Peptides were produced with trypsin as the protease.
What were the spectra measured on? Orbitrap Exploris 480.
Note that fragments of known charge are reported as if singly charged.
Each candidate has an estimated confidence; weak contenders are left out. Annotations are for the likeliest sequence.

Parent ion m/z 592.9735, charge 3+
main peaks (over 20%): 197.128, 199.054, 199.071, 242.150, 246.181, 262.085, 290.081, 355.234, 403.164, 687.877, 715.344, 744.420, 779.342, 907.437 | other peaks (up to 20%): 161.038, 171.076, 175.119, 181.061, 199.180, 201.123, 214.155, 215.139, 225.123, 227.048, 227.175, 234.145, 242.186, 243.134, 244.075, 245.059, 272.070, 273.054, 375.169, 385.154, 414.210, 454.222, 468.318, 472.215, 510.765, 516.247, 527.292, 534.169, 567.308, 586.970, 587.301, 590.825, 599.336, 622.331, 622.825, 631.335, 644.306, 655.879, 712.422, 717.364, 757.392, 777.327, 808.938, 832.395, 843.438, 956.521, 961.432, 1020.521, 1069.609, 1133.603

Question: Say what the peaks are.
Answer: 246.181 = y(2) +VK, 779.342 = y(6), 907.437 = y(7) +K, 454.222 = y(7)++, 1020.521 = y(8) +L, 510.765 = y(8)++, 1133.603 = y(9) +L, 567.308 = y(9)++, 631.335 = y(10)++ +Q, 687.877 = y(11)++ +L, 744.420 = y(12)++ +I, 808.938 = y(13)++ +E, 290.081 = b(2) +C[Carbamidomethyl]E, 403.164 = b(3) +I, 516.247 = b(4) +L, 644.306 = b(5) +Q, 757.392 = b(6) +L, 715.344 = y(6)-CH4SO, 843.438 = y(7)-CH4SO, 956.521 = y(8)-CH4SO, 1069.609 = y(9)-CH4SO, 599.336 = y(10)-CH4SO++, 622.331 = y(10)-H2O++, 622.825 = y(10)-NH3++, 655.879 = y(11)-CH4SO++, 712.422 = y(12)-CH4SO++, 272.070 = b(2)-H2O, 385.154 = b(3)-H2O, 262.085 = a(2), 375.169 = a(3), 586.970 = precursor-H2O+++, 587.301 = precursor-NH3+++, 199.180 = int. IL-CO, 214.155 = int. LQ-CO, 215.139 = int. EI-CO, 225.123 = int. EI-H2O, 227.175 = int. IL, 242.150 = int. LQ, 242.186 = int. LK, 243.134 = int. EI, 355.234 = int. ILQ, 468.318 = int. ILQL, 534.169 = int. PM[Oxidation]C[Carbamidomethyl]E

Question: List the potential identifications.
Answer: C[Carbamidomethyl]EILQLLKPM[Oxidation]C[Carbamidomethyl]EVK, probability 99%